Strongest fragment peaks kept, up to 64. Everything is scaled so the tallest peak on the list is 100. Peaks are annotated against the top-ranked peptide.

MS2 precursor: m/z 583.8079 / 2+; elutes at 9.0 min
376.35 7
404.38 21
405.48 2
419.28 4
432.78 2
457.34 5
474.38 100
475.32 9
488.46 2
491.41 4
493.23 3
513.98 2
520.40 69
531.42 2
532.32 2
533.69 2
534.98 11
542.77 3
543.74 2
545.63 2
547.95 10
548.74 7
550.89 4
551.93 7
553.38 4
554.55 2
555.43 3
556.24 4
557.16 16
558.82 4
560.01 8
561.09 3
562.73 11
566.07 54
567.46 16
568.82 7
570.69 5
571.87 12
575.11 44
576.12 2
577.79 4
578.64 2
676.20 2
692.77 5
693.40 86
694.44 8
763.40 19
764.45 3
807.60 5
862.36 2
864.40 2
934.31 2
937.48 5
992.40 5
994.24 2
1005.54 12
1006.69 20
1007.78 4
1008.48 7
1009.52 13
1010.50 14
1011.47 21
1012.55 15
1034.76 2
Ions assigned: {"y4": 474.38, "y7 +SSD": 763.40, "b1 +(tmtpro)-V": 404.38, "b2 +S": 491.41, "b4 +SD": 693.40, "b5 +N": 807.60, "b6 +G": 864.40, "y4-17": 457.34, "a1": 376.35, "prec-18^2": 575.11, "b1+i": 405.48, "y4+i": 475.32, "b4+i": 694.44, "y7+i": 764.45}
First choice: (tmtpro)-VSSDNGQR
Chance of being right: 0.99
Formula: C40[13C]7H80N14[15N]2O18; Theoretical neutral mass: 1165.6012 Da; Precursor error: +0.0 ppm; Bond coverage: 5 of 7; Protein's organism: Homo sapiens; Precursor neutral mass: 1165.601 Da

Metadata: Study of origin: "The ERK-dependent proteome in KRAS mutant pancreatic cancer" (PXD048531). The biological source of the sample is Homo sapiens. Sample details: material: cultured cells; health: pancreatic ductal adenocarcinoma (KRAS mutant); extract: total peptides (global proteome); multiplexed conditions: SCH772984 1 uM vs vehicle (DMSO), 1 h and 24 h; fraction: 8. For digestion, trypsin was used. Spectra were recorded on Orbitrap Fusion Lumos using CID fragmentation. Fragments were measured at unit resolution, so match them within 0.5 m/z.